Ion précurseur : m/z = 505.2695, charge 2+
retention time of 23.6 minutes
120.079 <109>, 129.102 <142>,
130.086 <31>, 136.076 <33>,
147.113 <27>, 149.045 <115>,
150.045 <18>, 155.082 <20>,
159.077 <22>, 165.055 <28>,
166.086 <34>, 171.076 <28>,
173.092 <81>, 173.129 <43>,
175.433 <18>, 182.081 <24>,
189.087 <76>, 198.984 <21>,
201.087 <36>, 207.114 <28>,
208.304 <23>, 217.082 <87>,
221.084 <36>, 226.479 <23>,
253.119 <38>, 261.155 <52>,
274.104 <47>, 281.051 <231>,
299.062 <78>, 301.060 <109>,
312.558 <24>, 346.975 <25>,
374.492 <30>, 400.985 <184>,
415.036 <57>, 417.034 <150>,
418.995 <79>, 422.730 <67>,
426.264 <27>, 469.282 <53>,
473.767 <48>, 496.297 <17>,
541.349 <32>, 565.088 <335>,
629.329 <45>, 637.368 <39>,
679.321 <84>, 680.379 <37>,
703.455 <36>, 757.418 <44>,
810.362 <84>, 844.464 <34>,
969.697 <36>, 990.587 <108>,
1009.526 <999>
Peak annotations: 120.079 (Imm-F), 166.086 (y1+), 189.087 (a2+), 217.082 (b2+), 253.119 (y2+), 274.104 (b3+), 422.730 (b9++), 629.329 (b7+), 637.368 (y6+), 757.418 (b8+), 844.464 (b9+), 1009.526 (precursor+)
Hits:
* SEGVKGAKSF [strong]
Chemical formula: C44H72N12O15
Calculated mass: 1008.5240 Da
Intensity explained: 37%
Protein match: EF-hand domain-containing protein D2 (EFHD2, Q96C19)
Species: Homo sapiens
Order not shown by the fragments: S1-E2, K5-A7

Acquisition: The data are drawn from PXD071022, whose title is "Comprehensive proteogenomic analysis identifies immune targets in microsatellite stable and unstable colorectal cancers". This sample is of Homo sapiens origin. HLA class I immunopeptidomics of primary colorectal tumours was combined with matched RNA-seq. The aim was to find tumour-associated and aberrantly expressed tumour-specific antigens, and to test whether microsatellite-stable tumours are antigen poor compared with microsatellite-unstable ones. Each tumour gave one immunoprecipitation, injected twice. Sample conditions: material: primary tumor tissue (sigmoid colon); clinical group: colon adenocarcinoma; extract: HLA class I peptides (W6/32 immunoprecipitation). Protease digestion: not performed. Data were collected on Orbitrap Ascend.